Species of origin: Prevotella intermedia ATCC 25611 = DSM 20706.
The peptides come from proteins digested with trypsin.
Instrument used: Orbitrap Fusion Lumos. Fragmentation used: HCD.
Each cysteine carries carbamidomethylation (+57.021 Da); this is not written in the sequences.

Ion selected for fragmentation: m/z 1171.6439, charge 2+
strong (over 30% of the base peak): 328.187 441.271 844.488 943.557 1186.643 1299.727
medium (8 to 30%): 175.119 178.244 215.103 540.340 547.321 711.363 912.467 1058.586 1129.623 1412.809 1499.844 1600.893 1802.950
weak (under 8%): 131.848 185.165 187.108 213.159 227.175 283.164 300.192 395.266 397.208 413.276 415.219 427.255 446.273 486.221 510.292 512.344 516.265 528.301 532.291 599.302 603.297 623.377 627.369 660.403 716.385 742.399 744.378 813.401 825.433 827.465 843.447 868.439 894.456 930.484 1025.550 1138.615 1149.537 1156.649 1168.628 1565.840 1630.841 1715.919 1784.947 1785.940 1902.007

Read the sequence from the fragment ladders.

The precursor sits at m/z 1171.6439 with charge 2+, so the neutral mass is 2341.273 Da.

y series from the C-terminal end, starting value H2O + H+ (19.018):
y1 175.119: +156.101 = R
y? 446.273: +271.154 = residues left unassigned
y? 547.321: +101.048 = T
y? 660.403: +113.082 = L/I
y? 844.488: +184.085 = a gap that fits P + S (order open)
y? 943.557: +99.069 = V
y? 1058.586: +115.029 = D
y? 1129.623: +71.037 = A
y? 1186.643: +57.020 = G
y? 1299.727: +113.084 = L/I
y? 1412.809: +113.082 = L/I
y? 1499.844: +87.035 = S
y? 1600.893: +101.049 = T
y? 1715.919: +115.026 = D
y? 1802.950: +87.031 = S
y? 1902.007: +99.057 = V
MH+ exceeds the last y ion by 440.27, corresponding to residues left unassigned

b series, read from the N-terminus, beginning at a proton (1.007):
b2 215.103: +214.096 = a gap that fits D + V (order open)
b3 328.187: +113.084 = L/I
b4 441.271: +113.084 = L/I
b5 540.340: +99.069 = V
b6 627.369: +87.029 = S
b7 742.399: +115.030 = D
b8 843.447: +101.048 = T
b9 930.484: +87.037 = S
b11 1156.649: +226.165 = maybe L/I + L/I

Partial sequence: [214.096]LLVSDTSLLGADV[184.085]LT[271.154]R. Any L could be I.

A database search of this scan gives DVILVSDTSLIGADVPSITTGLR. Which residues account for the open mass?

Gap 214.096 -> DV (214.095)
Gap 184.085 -> PS (184.085)
Gap 271.154 -> TGL (271.153)
The peptide's calculated mass is 2341.274 Da.

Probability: 99%
Marked peaks:
1186.643  y12+
844.488  y8+
328.187  b3+
1299.727  y13+
943.557  y9+
441.271  b4+
1058.586  y10+
540.340  b5+
1802.950  y18+
215.103  b2+
1129.623  y11+
547.321  y5+
1412.809  y14+
1499.844  y15+
912.467  b9-H2O+
1600.893  y16+
175.119  y1+
843.447  b8+
1025.550  b10-H2O+
1715.919  y17+
187.108  a2+
1785.940  y18-NH3+
1902.007  y19+
446.273  y4+
512.344  a5+
415.219  int. LVSD
185.165  int. VI-CO
827.465  y8-NH3+
227.175  int. IL
825.433  b8-H2O+
930.484  b9+
627.369  b6+
213.159  int. VI
1156.649  b11+
300.192  a3+
1168.628  y12-H2O+
1784.947  y18-H2O+
413.276  a4+
660.403  y6+
742.399  b7+